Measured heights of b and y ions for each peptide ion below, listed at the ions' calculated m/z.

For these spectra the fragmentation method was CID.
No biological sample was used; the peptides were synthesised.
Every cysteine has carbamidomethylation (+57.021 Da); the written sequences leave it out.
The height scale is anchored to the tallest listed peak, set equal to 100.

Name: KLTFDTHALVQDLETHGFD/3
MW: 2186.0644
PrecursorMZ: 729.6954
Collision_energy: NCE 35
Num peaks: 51
238.100 1 y_4(2+)
242.186 2 b_2
281.113 4 y_2
303.168 1 b_5(2+)
338.135 2 y_3
343.234 2 b_3
353.146 1 y_6(2+)
422.222 19 b_7(2+)
457.740 44 b_8(2+)
467.201 1 y_8(2+)
475.194 6 y_4
490.302 2 b_4
514.282 38 b_9(2+)
531.230 5 y_9(2+)
563.816 55 b_10(2+)
576.241 15 y_5
580.765 3 y_10(2+)
605.329 27 b_5
627.846 32 b_11(2+)
637.307 10 y_11(2+)
672.825 3 y_12(2+)
685.359 100 b_12(2+)
705.284 16 y_6
706.377 12 b_6
741.901 6 b_13(2+)
791.878 53 y_14(2+)
806.422 20 b_14(2+)
818.368 22 y_7
843.436 8 b_7
849.392 5 y_15(2+)
856.946 9 b_15(2+)
914.473 8 b_8
922.926 7 y_16(2+)
925.476 15 b_16(2+)
933.395 35 y_8
953.987 19 b_17(2+)
973.450 44 y_17(2+)
1027.521 25 b_18(2+)
1027.557 25 b_9
1029.992 57 y_18(2+)
1061.453 28 y_9
1126.625 10 b_10
1160.522 23 y_10
1254.684 1 b_11
1273.606 8 y_11
1344.643 6 y_12
1369.711 1 b_12
1481.702 1 y_13
1482.795 1 b_13
1611.838 1 b_14
1712.885 1 b_15

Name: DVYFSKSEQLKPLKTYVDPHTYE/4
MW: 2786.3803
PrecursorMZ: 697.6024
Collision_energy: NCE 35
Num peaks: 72
215.103 3 b_2
275.119 1 y_4(2+)
311.124 8 y_2
323.645 1 y_5(2+)
378.166 7 b_3
381.159 1 y_6(2+)
412.171 4 y_3
414.200 1 b_7(2+)
418.200 1 y_10(3+)
430.693 1 y_7(2+)
442.563 1 b_11(3+)
478.722 1 b_8(2+)
488.245 1 y_12(3+)
512.225 2 y_8(2+)
512.608 2 b_13(3+)
525.234 3 b_4
549.230 3 y_4
555.307 2 b_14(3+)
562.748 4 y_9(2+)
568.638 3 y_14(3+)
599.293 4 b_10(2+)
611.324 6 y_15(3+)
612.266 5 b_5
643.344 20 b_16(3+)
646.283 100 y_5
654.339 20 y_16(3+)
663.340 2 b_11(2+)
676.366 8 b_17(3+)
683.338 5 y_11(2+)
683.349 5 y_17(3+)
731.864 10 y_12(2+)
740.361 3 b_6
747.060 1 b_19(3+)
755.058 22 y_19(3+)
761.310 6 y_6
768.409 1 b_13(2+)
792.746 11 b_20(3+)
795.912 5 y_13(2+)
826.429 29 b_21(3+)
827.393 20 b_7
832.456 20 b_14(2+)
852.454 18 y_14(2+)
858.436 49 y_21(3+)
860.378 11 y_7
880.783 9 b_22(3+)
882.980 34 b_15(2+)
891.458 2 y_22(3+)
916.483 3 y_15(2+)
956.436 6 b_8
964.512 60 b_16(2+)
981.004 1 y_16(2+)
1014.046 2 b_17(2+)
1023.442 5 y_8
1024.520 2 y_17(2+)
1071.560 12 b_18(2+)
1084.495 2 b_9
1088.568 1 y_18(2+)
1120.086 1 b_19(2+)
1124.490 3 y_9
1132.084 2 y_19(2+)
1188.615 1 b_20(2+)
1197.579 5 b_10
1205.618 1 y_20(2+)
1252.584 1 y_10
1320.671 1 b_22(2+)
1325.674 2 b_11
1336.684 1 y_22(2+)
1422.726 1 b_12
1462.721 1 y_12
1535.810 1 b_13
1590.816 1 y_13
1928.016 1 b_16

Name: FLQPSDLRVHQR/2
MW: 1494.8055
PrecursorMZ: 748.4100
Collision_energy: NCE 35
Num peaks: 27
261.160 8 b_2
303.178 5 y_2
389.218 18 b_3
404.749 100 y_6(2+)
440.236 15 y_3
462.262 4 y_7(2+)
486.271 3 b_4
539.305 22 y_4
554.305 48 y_9(2+)
573.303 2 b_5
597.325 3 b_10(2+)
618.334 13 y_10(2+)
661.354 11 b_11(2+)
674.876 10 y_11(2+)
688.330 19 b_6
695.406 10 y_5
801.414 2 b_7
808.490 91 y_6
923.517 3 y_7
957.515 12 b_8
1010.549 2 y_8
1056.584 7 b_9
1107.602 15 y_9
1193.643 11 b_10
1235.660 1 y_10
1321.701 24 b_11
1348.744 2 y_11

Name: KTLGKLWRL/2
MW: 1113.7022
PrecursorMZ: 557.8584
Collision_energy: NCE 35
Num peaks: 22
230.150 4 b_2
288.203 7 y_2
294.187 2 y_4(2+)
321.221 2 b_6(2+)
343.234 4 b_3
358.234 6 y_5(2+)
386.745 13 y_6(2+)
400.255 8 b_4
414.261 4 b_7(2+)
443.287 17 y_7(2+)
474.282 29 y_3
492.311 100 b_8(2+)
493.811 88 y_8(2+)
528.350 13 b_5
587.366 28 y_4
641.434 6 b_6
715.461 16 y_5
772.483 36 y_6
827.514 2 b_7
885.567 36 y_7
983.615 4 b_8
986.615 24 y_8

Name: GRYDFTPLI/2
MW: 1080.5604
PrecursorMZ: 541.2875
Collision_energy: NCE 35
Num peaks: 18
214.130 1 b_2
245.186 2 y_2
320.148 1 b_5(2+)
342.239 71 y_3
370.672 1 b_6(2+)
377.193 1 b_3
419.198 24 b_7(2+)
443.286 10 y_4
475.740 99 b_8(2+)
492.220 2 b_4
590.355 1 y_5
639.289 11 b_5
705.382 1 y_6
740.336 100 b_6
837.389 1 b_7
868.445 1 y_7
950.473 26 b_8
1024.546 1 y_8

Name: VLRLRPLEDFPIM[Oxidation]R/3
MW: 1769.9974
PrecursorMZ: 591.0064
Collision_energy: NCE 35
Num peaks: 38
175.119 2 y_1
185.134 1 b_3(2+)
213.160 1 b_2
218.123 1 y_3(2+)
266.649 1 y_4(2+)
319.727 5 b_5(2+)
322.154 1 y_2
340.183 1 y_5(2+)
368.253 1 b_6(2+)
369.261 3 b_3
397.697 1 y_6(2+)
424.795 1 b_7(2+)
435.238 1 y_3
462.218 1 y_7(2+)
482.345 1 b_4
489.316 12 b_8(2+)
518.760 1 y_8(2+)
532.291 11 y_4
546.830 100 b_9(2+)
620.364 13 b_10(2+)
638.446 2 b_5
645.337 2 y_10(2+)
668.890 2 b_11(2+)
679.360 35 y_5
701.879 6 y_11(2+)
725.432 24 b_12(2+)
735.499 1 b_6
794.387 4 y_6
798.950 14 b_13(2+)
836.472 1 y_13(2+)
848.583 1 b_7
923.429 1 y_7
977.625 1 b_8
1036.513 1 y_8
1092.652 1 b_9
1133.566 1 y_9
1239.721 1 b_10
1336.774 1 b_11

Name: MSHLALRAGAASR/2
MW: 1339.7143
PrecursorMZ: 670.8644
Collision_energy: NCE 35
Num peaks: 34
219.080 1 b_2
262.151 3 y_2
327.176 2 b_6(2+)
333.188 3 y_3
344.696 2 y_7(2+)
356.139 33 b_3
401.238 2 y_8(2+)
404.225 3 y_4
405.226 2 b_7(2+)
436.757 6 y_9(2+)
461.247 18 y_5
469.223 23 b_4
469.255 23 b_9(2+)
493.299 7 y_10(2+)
504.774 8 b_10(2+)
532.284 56 y_6
540.260 30 b_5
540.293 30 b_11(2+)
561.828 30 y_11(2+)
583.809 7 b_12(2+)
605.344 11 y_12(2+)
653.344 100 b_6
688.385 4 y_7
801.469 4 y_8
809.445 21 b_7
872.506 8 y_9
880.482 6 b_8
937.504 4 b_9
985.590 3 y_10
1008.541 7 b_10
1079.578 11 b_11
1122.649 3 y_11
1166.610 25 b_12
1209.681 1 y_12

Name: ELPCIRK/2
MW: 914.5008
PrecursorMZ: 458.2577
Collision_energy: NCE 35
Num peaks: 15
147.113 1 y_1
243.134 7 b_2
288.668 1 y_4(2+)
303.214 2 y_2
337.194 100 y_5(2+)
340.187 1 b_3
385.205 1 b_6(2+)
393.736 13 y_6(2+)
416.298 2 y_3
500.217 1 b_4
576.329 3 y_4
613.301 1 b_5
673.381 49 y_5
769.403 3 b_6
786.465 1 y_6

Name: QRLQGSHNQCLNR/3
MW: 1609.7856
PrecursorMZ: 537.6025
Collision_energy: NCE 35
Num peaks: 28
175.119 19 y_1
199.629 3 b_3(2+)
281.642 12 y_4(2+)
285.167 8 b_2
289.162 8 y_2
292.169 2 b_5(2+)
335.685 3 b_6(2+)
345.671 7 y_5(2+)
398.251 5 b_3
402.246 31 y_3
402.693 31 y_6(2+)
404.215 40 b_7(2+)
461.236 54 b_8(2+)
471.222 36 y_7(2+)
514.738 20 y_8(2+)
526.310 100 b_4
562.277 46 y_4
583.331 6 b_5
607.278 13 y_10(2+)
663.820 6 y_11(2+)
670.363 30 b_6
690.335 60 y_5
718.844 20 b_12(2+)
804.378 75 y_6
807.422 18 b_7
921.465 10 b_8
941.437 3 y_7
1085.490 2 y_9

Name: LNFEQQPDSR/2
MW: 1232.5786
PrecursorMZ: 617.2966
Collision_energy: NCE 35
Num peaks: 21
175.119 1 y_1
228.134 9 b_2
262.151 18 y_2
301.648 1 y_5(2+)
375.203 13 b_3
377.178 3 y_3
430.199 5 y_7(2+)
474.231 100 y_4
503.733 31 y_8(2+)
504.245 26 b_4
560.755 12 y_9(2+)
602.289 43 y_5
632.304 24 b_5
730.348 32 y_6
760.362 52 b_6
857.415 2 b_7
859.390 26 y_7
972.442 9 b_8
1006.459 38 y_8
1059.474 12 b_9
1120.502 2 y_9

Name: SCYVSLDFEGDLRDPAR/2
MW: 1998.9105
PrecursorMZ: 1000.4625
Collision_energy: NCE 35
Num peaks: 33
343.209 32 y_3
411.133 4 b_3
450.238 1 y_8(2+)
458.236 3 y_4
510.202 4 b_4
588.294 10 y_10(2+)
597.234 2 b_5
614.337 1 y_5
710.318 5 b_6
727.421 30 y_6
745.865 3 y_13(2+)
795.400 1 y_14(2+)
825.345 6 b_7
829.362 1 b_14(2+)
842.448 2 y_7
876.931 4 y_15(2+)
899.469 8 y_8
913.407 3 b_16(2+)
972.413 11 b_8
1028.512 2 y_9
1101.456 5 b_9
1158.477 7 b_10
1175.580 19 y_10
1273.504 12 b_11
1290.607 2 y_11
1386.588 2 b_12
1403.691 1 y_12
1490.723 1 y_13
1542.689 5 b_13
1589.792 1 y_14
1657.716 100 b_14
1754.769 1 b_15
1825.806 3 b_16

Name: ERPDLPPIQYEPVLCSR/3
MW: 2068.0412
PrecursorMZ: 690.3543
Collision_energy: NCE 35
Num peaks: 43
262.151 2 y_2
268.136 1 y_4(2+)
286.151 2 b_2
306.161 1 b_5(2+)
354.687 3 b_6(2+)
366.197 19 y_6(2+)
383.204 1 b_3
403.214 10 b_7(2+)
422.182 10 y_3
430.718 1 y_7(2+)
459.756 6 b_8(2+)
498.231 2 b_4
512.250 5 y_8(2+)
523.785 17 b_9(2+)
535.266 9 y_4
576.279 16 y_9(2+)
605.317 14 b_10(2+)
611.315 20 b_5
634.334 4 y_5
669.838 100 b_11(2+)
681.348 12 y_11(2+)
708.367 2 b_6
718.364 2 b_12(2+)
729.874 16 y_12(2+)
731.387 75 y_6
767.899 4 b_13(2+)
786.416 2 y_13(2+)
805.420 1 b_7
824.441 11 b_14(2+)
843.930 1 y_14(2+)
860.429 11 y_7
892.456 7 y_15(2+)
904.456 4 b_15(2+)
918.504 10 b_8
970.507 1 y_16(2+)
1023.493 19 y_8
1046.563 8 b_9
1151.551 4 y_9
1209.626 2 b_10
1264.635 1 y_10
1338.669 5 b_11
1361.688 1 y_11
1534.790 1 b_13